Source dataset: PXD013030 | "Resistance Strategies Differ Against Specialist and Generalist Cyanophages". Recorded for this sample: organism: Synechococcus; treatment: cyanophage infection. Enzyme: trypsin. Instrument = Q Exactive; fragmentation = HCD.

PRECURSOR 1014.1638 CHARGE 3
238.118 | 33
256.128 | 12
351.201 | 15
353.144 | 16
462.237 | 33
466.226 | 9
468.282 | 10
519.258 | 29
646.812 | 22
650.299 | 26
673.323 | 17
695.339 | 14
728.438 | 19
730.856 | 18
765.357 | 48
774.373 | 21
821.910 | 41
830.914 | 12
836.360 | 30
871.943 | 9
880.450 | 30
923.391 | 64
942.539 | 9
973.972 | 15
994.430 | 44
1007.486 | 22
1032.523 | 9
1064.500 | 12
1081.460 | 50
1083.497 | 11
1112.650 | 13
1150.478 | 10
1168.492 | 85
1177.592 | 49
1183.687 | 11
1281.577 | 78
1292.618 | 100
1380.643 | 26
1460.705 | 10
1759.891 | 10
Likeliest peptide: SAVANAEHNLGLDPASLVISSASADMGPSMK (prob. 99%)
Elemental formula: C127H210N36O46S2 | Calculated monoisotopic mass: 3039.4641 Da | Mass error: +1.8 ppm | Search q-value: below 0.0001 | Observed mass: 3039.470 Da
Peak annotations: 238.118 [int. PAS-H2O], 256.128 [int. PAS], 462.237 [y4], 468.282 [int. PASLV], 519.258 [y5], 646.812 [b13(2+)], 650.299 [y6], 695.339 [b14(2+)], 730.856 [b15(2+)], 774.373 [b16(2+)], 821.910 [b17-H2O(2+)], 830.914 [b17(2+)], 836.360 [y8], 871.943 [b18-NH3(2+)], 880.450 [b18(2+)], 923.391 [y9], 994.430 [y10], 1007.486 [b10], 1064.500 [b11], 1081.460 [y11], 1150.478 [y12-H2O], 1168.492 [y12], 1177.592 [b12], 1281.577 [y13], 1292.618 [b13], 1380.643 [y14], 1460.705 [b15], 1759.891 [b18]